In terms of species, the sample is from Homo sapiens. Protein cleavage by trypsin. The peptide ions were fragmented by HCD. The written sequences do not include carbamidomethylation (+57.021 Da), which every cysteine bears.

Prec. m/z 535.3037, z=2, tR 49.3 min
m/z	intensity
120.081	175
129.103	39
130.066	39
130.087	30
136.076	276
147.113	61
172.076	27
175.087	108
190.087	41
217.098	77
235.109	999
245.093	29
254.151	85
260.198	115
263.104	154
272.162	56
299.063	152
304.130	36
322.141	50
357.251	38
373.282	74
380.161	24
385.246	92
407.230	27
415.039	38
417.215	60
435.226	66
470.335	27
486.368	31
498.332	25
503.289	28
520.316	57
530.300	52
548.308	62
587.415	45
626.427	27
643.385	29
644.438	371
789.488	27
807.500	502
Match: DFYGTLILK
How sure: 99%
PTMs: none | Elemental formula: C52H80N10O14 | Calculated monoisotopic mass: 1068.5855 Da | From protein: Protein THEMIS (THEMIS, Q8N1K5) | Position in protein: 218-226 | Organism: Homo sapiens | Neutral mass: 1068.593 Da | Order not shown by the fragments: D1-F2
What each peak is: 120.081 -> Imm-F, 129.103 -> y1-H2O, 130.087 -> y1-NH3, 136.076 -> Imm-Y, 147.113 -> y1, 235.109 -> a2, 245.093 -> b2-H2O, 254.151 -> int GTL-H2O, 260.198 -> y2, 263.104 -> b2, 272.162 -> int GTL, 304.130 -> int YGT-H2O, 322.141 -> int YGT, 373.282 -> y3, 385.246 -> int GTLI, 435.226 -> int YGTL, 486.368 -> y4, 587.415 -> y5, 626.427 -> y6-H2O, 644.438 -> y6, 789.488 -> y7-H2O, 807.500 -> y7